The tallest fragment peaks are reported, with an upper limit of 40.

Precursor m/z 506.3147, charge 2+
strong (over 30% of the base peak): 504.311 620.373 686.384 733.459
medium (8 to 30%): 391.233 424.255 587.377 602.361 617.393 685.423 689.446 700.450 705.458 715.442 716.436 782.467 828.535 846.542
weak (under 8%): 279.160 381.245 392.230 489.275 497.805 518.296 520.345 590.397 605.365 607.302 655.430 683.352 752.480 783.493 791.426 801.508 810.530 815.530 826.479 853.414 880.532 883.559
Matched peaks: 685.423 -> y6; 782.467 -> y7 +P; 424.255 -> b4; 620.373 -> b6 +PV; 733.459 -> b7 +L; 846.542 -> b8 +I; 602.361 -> b6-H2O; 715.442 -> b7-H2O; 716.436 -> b7-NH3; 828.535 -> b8-H2O; 705.458 -> a7; 497.805 -> precursor-NH3(2+); 391.233 -> internal-PPPV; 504.311 -> internal-PPPVL; 520.345 -> internal-PPVLI; 617.393 -> internal-PPPVLI; 392.230 -> internal-PPPV+i
Suggested sequence: KTPPPVLIF
Probability: 0.99
Other candidates: n/a
Chemical formula: C51H82N10O11; Calculated monoisotopic mass: 1010.6165 Da; Intensity explained: 69%; Backbone bonds with an ion: 6 of 8; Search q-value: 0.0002; Organism: Homo sapiens

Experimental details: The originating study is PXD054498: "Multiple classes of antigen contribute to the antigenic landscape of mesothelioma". This one is from Homo sapiens. Conditions of this sample: material: pleural effusion cells; clinical group: epithelioid malignant pleural mesothelioma; extract: HLA class I peptides (W6/32 immunoprecipitation). The peptides went into the measurement without being digested by a protease. The peptides were measured on Bruker Daltonics timsTOF series.